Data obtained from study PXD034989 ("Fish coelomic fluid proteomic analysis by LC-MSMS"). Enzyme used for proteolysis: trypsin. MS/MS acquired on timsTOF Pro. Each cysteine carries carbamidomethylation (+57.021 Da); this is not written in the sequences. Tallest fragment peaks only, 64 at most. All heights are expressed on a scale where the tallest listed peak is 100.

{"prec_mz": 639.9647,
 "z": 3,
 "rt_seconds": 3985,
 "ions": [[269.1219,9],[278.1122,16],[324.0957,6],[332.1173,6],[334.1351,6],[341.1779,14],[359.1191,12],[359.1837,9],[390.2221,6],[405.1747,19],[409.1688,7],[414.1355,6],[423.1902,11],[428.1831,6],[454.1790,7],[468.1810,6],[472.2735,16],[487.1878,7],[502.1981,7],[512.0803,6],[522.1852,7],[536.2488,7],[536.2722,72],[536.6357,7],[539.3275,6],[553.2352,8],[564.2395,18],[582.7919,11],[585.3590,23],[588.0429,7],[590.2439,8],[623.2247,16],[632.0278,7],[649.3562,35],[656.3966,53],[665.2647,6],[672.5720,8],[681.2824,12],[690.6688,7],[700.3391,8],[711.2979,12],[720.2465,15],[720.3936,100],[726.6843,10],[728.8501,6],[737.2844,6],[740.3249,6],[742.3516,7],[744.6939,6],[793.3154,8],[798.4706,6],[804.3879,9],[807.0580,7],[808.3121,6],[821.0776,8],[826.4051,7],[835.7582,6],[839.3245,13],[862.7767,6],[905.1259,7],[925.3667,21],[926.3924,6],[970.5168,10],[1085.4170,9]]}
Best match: YNANTYENDIALIEM(+15.99)K [0.90]
Molecular formula: C83H128N20O30S; Calculated mass: 1916.8826 Da; Bonds covered: 7 of 15; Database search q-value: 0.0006; Observed mass: 1916.872 Da
Identified fragments:
- 278.11: b2
- 359.12: internal END
- 405.17: y3-H2O
- 423.19: y3
- 472.27: y4-CH4SO
- 522.19: internal YEND
- 536.27: y4
- 564.24: b5
- 585.36: y5-CH4SO
- 649.36: y5
- 656.40: y6-CH4SO
- 720.39: y6
- 839.32: b7-NH3
- 1085.42: b9